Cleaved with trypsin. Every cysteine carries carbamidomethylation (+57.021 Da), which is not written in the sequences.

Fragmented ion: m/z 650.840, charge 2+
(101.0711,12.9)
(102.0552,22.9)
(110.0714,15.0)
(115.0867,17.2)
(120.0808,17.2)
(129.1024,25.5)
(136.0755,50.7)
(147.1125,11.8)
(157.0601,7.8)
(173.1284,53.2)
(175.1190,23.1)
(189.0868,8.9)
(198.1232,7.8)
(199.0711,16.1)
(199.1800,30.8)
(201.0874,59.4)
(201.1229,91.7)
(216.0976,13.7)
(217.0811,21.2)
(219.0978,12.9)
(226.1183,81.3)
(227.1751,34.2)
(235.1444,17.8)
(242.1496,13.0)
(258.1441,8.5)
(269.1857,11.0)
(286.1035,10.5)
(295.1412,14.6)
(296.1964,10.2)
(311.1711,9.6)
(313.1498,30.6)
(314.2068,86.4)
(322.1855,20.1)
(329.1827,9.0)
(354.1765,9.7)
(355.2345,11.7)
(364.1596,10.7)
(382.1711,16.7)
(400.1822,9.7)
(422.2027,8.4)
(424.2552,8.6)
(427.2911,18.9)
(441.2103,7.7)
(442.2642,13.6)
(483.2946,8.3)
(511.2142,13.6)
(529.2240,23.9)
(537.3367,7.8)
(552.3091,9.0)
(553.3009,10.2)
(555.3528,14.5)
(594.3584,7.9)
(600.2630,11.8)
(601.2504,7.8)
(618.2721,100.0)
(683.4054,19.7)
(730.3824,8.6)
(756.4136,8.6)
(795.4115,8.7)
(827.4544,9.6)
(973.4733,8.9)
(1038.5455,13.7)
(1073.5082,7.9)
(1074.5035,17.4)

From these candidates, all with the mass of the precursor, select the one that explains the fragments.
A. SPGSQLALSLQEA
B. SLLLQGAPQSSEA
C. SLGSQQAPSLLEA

Which one? B, SLLLQGAPQSSEA.

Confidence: 99%
Peak annotations: {"Imm-Q": 101.0711, "Imm-E": 102.0552, "a2+": 173.1284, "y2-H2O+": 201.0874, "b2+": 201.1229, "y2+": 219.0978, "int. GAP": 226.1183, "int. PQS-H2O": 295.1412, "b3-H2O+": 296.1964, "int. PQS": 313.1498, "b3+": 314.2068, "int. QGAP": 354.1765, "int. LLQ": 355.2345, "int. PQSS": 400.1822, "b4+": 427.2911, "int. PQSSE": 529.2240, "b5-H2O+": 537.3367, "b5+": 555.3528, "b6-H2O+": 594.3584, "y6-H2O+": 600.2630, "y6-NH3+": 601.2504, "y6+": 618.2721, "b7+": 683.4054}